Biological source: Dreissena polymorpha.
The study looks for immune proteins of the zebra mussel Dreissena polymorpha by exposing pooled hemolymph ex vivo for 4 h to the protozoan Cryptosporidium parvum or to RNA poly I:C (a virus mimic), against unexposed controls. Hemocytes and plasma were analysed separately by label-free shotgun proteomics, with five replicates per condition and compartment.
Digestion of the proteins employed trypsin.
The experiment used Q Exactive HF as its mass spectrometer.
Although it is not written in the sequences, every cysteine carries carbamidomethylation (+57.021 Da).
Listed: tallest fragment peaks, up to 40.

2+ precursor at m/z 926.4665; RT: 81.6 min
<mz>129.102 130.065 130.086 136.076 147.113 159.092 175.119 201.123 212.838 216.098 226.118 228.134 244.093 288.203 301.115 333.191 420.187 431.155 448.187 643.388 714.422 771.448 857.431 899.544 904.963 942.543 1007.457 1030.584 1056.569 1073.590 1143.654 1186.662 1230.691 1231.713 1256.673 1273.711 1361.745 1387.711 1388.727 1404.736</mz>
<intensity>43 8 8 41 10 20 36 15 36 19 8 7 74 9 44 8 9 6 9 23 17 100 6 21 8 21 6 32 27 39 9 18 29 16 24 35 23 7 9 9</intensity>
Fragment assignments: y1 175.12, y2 288.20, y6 643.39, y7 714.42, y8 771.45, y9 942.54, y10 1073.59, y11 1186.66, y12 1273.71, y13 1404.74, b2 244.09, b3 301.12, b4 448.19, y10-NH3 1056.57, y12-NH3 1256.67, y13-NH3 1387.71, b4-NH3 431.16, a2 216.10, a4 420.19, internal SL 201.12, internal NI 228.13
Best match: NEGFMSLMK(carb)GAGANILR
Conf.: 0.90
Chemical formula: C78H130N24O24S2; Intensity explained: 62%; Bonds covered: 12 of 16; From protein: ADP/ATP translocase (DPMN_023716, A0A9D4RBM8); Residues: 267-283; Measured neutral mass: 1850.918 Da